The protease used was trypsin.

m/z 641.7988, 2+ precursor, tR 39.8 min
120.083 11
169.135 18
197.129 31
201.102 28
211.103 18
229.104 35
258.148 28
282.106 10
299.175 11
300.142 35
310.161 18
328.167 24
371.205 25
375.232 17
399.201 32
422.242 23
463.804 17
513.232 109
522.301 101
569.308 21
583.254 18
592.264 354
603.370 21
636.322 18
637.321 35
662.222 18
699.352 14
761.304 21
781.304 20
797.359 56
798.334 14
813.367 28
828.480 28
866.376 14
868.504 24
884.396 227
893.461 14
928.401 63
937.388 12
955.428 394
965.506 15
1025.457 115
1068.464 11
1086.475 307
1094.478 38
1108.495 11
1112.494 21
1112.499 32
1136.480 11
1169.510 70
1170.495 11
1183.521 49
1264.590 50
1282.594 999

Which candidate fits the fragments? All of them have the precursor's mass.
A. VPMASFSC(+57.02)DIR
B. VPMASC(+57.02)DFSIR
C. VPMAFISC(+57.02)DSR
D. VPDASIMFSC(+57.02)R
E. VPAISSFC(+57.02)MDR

B, peptide VPMASC(+57.02)DFSIR. Count of matched b and y ions: 10 for A, 14 for B, 9 for C, 6 for D and 5 for E.

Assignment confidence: 99%
Matched peaks:
375.232	y3
522.301	y4
637.321	y5
797.359	y6
884.396	y7
955.428	y8
1086.475	y9
1183.521	y10
592.264	y10^2+
197.129	b2
328.167	b3
399.201	b4
761.304	b7
1108.495	b10
866.376	y7-H2O
1068.464	y9-H2O
583.254	y10-H2O^2+
310.161	b3-H2O
169.135	a2
1282.594	precursor
662.222	internal PMASC(+57.02)D
120.083	immonium F